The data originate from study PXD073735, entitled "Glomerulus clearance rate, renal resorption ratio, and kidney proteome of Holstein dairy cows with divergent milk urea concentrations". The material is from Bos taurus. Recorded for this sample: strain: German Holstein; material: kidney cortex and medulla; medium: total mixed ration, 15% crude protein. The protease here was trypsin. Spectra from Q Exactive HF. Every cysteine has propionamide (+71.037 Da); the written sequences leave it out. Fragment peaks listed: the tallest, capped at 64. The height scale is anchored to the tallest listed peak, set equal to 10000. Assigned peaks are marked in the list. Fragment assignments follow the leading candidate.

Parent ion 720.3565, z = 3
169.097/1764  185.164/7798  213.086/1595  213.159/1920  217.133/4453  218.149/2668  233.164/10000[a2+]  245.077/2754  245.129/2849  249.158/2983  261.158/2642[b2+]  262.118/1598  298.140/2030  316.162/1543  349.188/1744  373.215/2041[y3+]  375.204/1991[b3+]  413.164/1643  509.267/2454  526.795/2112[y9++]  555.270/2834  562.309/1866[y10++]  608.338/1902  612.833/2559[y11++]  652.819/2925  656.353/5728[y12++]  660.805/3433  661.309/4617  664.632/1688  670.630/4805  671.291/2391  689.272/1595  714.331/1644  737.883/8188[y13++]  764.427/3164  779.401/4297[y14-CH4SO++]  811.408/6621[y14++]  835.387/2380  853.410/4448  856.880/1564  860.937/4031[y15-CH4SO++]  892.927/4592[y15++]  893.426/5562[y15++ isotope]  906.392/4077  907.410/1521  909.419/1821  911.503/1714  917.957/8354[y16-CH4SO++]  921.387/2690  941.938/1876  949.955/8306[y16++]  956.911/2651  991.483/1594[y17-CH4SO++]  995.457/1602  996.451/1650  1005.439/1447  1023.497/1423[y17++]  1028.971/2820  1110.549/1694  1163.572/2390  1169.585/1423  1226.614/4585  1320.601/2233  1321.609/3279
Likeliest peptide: LFNYM[Oxidation]YSTAPRPSLEPTR [0.99]
PTMs: oxidation on M5 | Chemical formula: C97H147N25O29S | Precursor mass error: -1.9 ppm | Matched intensity: 41% | Cleavages seen: 10 of 17 | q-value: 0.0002 | From protein: Protein-serine/threonine kinase (PDK3, A6QLG3) | Protein positions: 300-317 | Organism: Bos taurus | Measured neutral mass: 2158.048 Da | Order taken from the database: P10-E15, P16-R18
Further peaks fit a co-eluting peptide: FPAEDEFPDLSGHNNHMAK (3+, m/z 719.32): 218.149 [y2+]; 245.129 [b2+]; 349.188 [y3+]; 689.272 [b6+]; 714.331 [y6+]; 1320.601 [y12+]